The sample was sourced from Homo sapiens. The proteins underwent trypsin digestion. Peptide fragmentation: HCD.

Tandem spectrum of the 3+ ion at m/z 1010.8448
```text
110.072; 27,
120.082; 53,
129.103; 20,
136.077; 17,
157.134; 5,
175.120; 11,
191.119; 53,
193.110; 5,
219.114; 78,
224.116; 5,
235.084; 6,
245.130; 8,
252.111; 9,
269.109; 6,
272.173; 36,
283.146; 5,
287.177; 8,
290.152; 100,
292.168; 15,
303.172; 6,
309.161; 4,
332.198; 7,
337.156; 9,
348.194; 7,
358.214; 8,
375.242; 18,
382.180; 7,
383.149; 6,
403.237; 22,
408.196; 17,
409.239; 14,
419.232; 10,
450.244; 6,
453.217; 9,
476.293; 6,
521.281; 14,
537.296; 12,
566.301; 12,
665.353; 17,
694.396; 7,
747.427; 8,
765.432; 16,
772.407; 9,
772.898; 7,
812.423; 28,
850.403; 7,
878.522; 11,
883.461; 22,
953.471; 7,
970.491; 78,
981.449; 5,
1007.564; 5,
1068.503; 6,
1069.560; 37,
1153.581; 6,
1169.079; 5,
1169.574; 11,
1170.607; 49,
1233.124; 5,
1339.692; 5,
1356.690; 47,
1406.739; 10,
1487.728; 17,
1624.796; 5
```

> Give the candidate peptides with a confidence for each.
AFALYKAIEEGVNHMWTVSAFQQHPR (high, 99%)

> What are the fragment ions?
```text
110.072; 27 immonium H,
120.082; 53 immonium F,
129.103; 20 n/a,
136.077; 17 immonium Y,
157.134; 5 n/a,
175.120; 11 y1,
191.119; 53 a2,
193.110; 5 n/a,
219.114; 78 b2,
224.116; 5 int. NH-28,
235.084; 6 n/a,
245.130; 8 n/a,
252.111; 9 int. NH,
269.109; 6 int. HM,
272.173; 36 y2,
283.146; 5 n/a,
287.177; 8 n/a,
290.152; 100 b3,
292.168; 15 int. YK,
303.172; 6 n/a,
309.161; 4 n/a,
332.198; 7 int. FAL,
337.156; 9 n/a,
348.194; 7 int. ALY,
358.214; 8 n/a,
375.242; 18 a4,
382.180; 7 n/a,
383.149; 6 n/a,
403.237; 22 b4,
408.196; 17 n/a,
409.239; 14 y3,
419.232; 10 n/a,
450.244; 6 n/a,
453.217; 9 n/a,
476.293; 6 int. ALYK,
521.281; 14 n/a,
537.296; 12 y4,
566.301; 12 b5,
665.353; 17 y5,
694.396; 7 b6,
747.427; 8 b7-18,
765.432; 16 b7,
772.407; 9 b14^2,
772.898; 7 n/a,
812.423; 28 y6,
850.403; 7 n/a,
878.522; 11 b8,
883.461; 22 y7,
953.471; 7 y8-17,
970.491; 78 y8,
981.449; 5 n/a,
1007.564; 5 b9,
1068.503; 6 y18-17^2,
1069.560; 37 y9,
1153.581; 6 y10-17,
1169.079; 5 y20^2,
1169.574; 11 y20^2 13C,
1170.607; 49 y10,
1233.124; 5 y21^2,
1339.692; 5 n/a,
1356.690; 47 y11,
1406.739; 10 b13,
1487.728; 17 y12,
1624.796; 5 y13
```

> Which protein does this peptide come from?
Glucosamine-6-phosphate deaminase 1 (GNPDA1, P46926), residues 209 to 234 (other genes whose proteins hold it: 1).

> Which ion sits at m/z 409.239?
mz=409.239; ion=y3; description=the last 3 residues (HPR), charge 1+

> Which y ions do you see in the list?
y1, y2, y3, y4, y5, y6, y7, y8, y9, y10, y11, y12, y13, y20 and y21.

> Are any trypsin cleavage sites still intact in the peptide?
Yes, 1; the enzyme did not cut after K6.